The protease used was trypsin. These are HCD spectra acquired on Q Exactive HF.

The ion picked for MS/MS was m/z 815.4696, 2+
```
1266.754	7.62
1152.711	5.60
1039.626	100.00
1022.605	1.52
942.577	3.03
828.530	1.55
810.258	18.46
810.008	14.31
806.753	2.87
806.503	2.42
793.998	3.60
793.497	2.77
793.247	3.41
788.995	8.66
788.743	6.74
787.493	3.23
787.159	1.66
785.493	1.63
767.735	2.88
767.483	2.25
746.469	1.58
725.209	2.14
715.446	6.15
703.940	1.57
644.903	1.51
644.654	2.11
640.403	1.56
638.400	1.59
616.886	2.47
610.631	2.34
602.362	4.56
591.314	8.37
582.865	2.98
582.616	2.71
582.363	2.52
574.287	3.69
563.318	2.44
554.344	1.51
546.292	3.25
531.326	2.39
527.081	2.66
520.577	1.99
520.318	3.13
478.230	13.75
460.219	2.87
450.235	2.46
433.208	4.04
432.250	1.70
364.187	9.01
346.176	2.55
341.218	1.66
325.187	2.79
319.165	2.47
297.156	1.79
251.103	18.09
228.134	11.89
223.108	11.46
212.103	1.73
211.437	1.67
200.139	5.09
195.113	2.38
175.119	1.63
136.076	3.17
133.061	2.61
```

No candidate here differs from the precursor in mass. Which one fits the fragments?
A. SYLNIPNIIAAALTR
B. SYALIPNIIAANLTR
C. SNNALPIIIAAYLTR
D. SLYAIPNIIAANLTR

SYLNIPNIIAAALTR (A). Totals of matched b and y ions: 14 for A, 2 for B, 1 for C and 3 for D.

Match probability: 99%
What each peak is:
  175.119 y1
  531.326 y5
  602.362 y6
  715.446 y7
  828.530 y8
  942.577 y9
  1039.626 y10
  520.318 y10++
  1152.711 y11
  1266.754 y12
  251.103 b2
  364.187 b3
  478.230 b4
  591.314 b5
  1022.605 y10-NH3
  346.176 b3-H2O
  460.219 b4-H2O
  574.287 b5-NH3
  223.108 a2
  450.235 a4
  563.318 a5
  200.139 int LN-CO
  212.103 int PN
  228.134 int LN
  325.187 int NIP
  341.218 int LNI
  136.076 immonium Y